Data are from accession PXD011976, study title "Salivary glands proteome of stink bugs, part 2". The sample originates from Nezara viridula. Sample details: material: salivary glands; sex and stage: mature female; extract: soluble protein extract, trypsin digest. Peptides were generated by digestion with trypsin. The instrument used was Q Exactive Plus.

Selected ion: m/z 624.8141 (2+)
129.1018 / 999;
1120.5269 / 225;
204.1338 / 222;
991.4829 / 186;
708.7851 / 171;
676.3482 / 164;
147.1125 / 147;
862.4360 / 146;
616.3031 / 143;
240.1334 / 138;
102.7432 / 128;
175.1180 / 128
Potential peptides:
#1 KEESVAC[Carbamidomethyl]QLGK [0.99]
Chemical formula: C51H89N15O19S | Calculated monoisotopic mass: 1247.6180 Da | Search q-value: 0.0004 | Organism: Nezara viridula | Neutral mass: 1247.614 Da
Identified fragments:
129.1018 / 999 [y1-18];
1120.5269 / 225 [y10];
204.1338 / 222 [y2];
991.4829 / 186 [y9];
708.7851 / 171 [n/a];
676.3482 / 164 [y6];
147.1125 / 147 [y1];
862.4360 / 146 [y8];
616.3031 / 143 [precursor-17^2+];
240.1334 / 138 [b2-18];
102.7432 / 128 [n/a];
175.1180 / 128 [n/a]